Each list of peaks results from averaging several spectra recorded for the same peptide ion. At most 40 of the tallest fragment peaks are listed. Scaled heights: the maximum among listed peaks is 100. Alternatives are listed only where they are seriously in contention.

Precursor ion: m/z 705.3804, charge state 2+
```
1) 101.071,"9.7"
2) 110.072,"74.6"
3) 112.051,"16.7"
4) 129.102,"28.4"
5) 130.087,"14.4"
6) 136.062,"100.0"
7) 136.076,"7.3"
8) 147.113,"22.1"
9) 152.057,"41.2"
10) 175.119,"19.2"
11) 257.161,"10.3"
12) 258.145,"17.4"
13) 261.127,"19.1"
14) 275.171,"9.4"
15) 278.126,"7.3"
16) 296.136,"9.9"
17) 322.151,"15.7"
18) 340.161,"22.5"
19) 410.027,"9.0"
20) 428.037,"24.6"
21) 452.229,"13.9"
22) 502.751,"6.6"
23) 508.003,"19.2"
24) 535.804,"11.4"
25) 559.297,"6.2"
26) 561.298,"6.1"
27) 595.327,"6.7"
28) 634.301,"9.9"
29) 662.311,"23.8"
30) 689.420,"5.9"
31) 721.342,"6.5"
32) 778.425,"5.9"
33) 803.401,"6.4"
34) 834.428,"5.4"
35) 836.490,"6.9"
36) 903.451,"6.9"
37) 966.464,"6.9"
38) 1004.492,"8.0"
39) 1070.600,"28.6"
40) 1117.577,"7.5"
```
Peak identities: immonium Q = 101.071 | immonium H = 110.072 | y1-H2O+ = 129.102 | y1-NH3+ = 130.087 | y1+ = 147.113 | y2-H2O+ = 257.161 | y2-NH3+ = 258.145 | y2+ = 275.171 | b3-H2O+ = 322.151 | b3+ = 340.161 | b9-H2O++ = 502.751 | y9++ = 535.804 | y10-H2O++ = 595.327 | y6+ = 689.420 | b6+ = 721.342 | b7+ = 834.428 | y7+ = 836.490 | b9-H2O+ = 1004.492 | y9+ = 1070.600 | b10-H2O+ = 1117.577
Assignment: TTHPHFITSIQK
Confidence: 99%
Mods: none; Elemental formula: C64H100N18O18; Matched intensity: 47%; Bonds covered: 6 of 11; Order not shown by the fragments: T1-H3, P4-H5, T8-I10

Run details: Source species: Escherichia coli. How were the ions fragmented? By HCD.